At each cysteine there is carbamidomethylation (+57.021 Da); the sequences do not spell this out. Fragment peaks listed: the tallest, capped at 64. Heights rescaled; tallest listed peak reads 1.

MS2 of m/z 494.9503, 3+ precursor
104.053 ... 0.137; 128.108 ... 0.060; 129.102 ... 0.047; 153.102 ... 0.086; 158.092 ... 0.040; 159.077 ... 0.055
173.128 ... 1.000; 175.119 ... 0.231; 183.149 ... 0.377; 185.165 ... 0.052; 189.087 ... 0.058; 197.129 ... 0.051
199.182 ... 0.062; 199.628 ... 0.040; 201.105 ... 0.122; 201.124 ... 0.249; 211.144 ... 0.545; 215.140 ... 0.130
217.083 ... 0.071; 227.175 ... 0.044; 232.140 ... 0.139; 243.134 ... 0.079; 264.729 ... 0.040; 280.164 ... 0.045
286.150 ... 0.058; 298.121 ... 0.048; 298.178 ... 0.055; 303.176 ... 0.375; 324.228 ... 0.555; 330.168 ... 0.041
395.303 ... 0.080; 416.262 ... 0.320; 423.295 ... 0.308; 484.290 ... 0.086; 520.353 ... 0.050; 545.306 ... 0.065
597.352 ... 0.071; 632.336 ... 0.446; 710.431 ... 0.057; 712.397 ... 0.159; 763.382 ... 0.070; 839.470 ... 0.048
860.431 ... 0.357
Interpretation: SLPLLVPMSEIAGR, probability 0.99
Theoretical neutral mass: 1481.8276 Da | Error: +1.0 ppm | Intensity explained: 85% | Bonds covered: 10 of 13 | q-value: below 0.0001 | Measured neutral mass: 1481.829 Da | Order taken from the database: S1-L2, L4-V6
Annotation:
  175.119 y1
  232.140 y2
  303.176 y3
  416.262 y4
  545.306 y5
  632.336 y6
  763.382 y7
  860.431 y8
  201.124 b2
  298.178 b3
  158.092 y1-NH3
  286.150 y3-NH3
  280.164 b3-H2O
  173.128 a2
  183.149 internal LP-CO
  189.087 internal SE-CO
  197.129 internal VP
  199.182 internal LL-CO
  211.144 internal LP
  215.140 internal EI-CO
  217.083 internal SE
  227.175 internal LL
  243.134 internal EI
  324.228 internal LPL
  330.168 internal SEI
  423.295 internal PLLV
  520.353 internal PLLVP
  104.053 imm. M

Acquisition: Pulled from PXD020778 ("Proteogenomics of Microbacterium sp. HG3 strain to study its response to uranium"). Species of origin: Microbacterium sp. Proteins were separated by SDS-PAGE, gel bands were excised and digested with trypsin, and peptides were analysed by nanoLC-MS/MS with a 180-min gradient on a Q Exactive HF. Conditions of this sample: strain: HG3. Cleavage enzyme: trypsin. Source instrument: Q Exactive HF.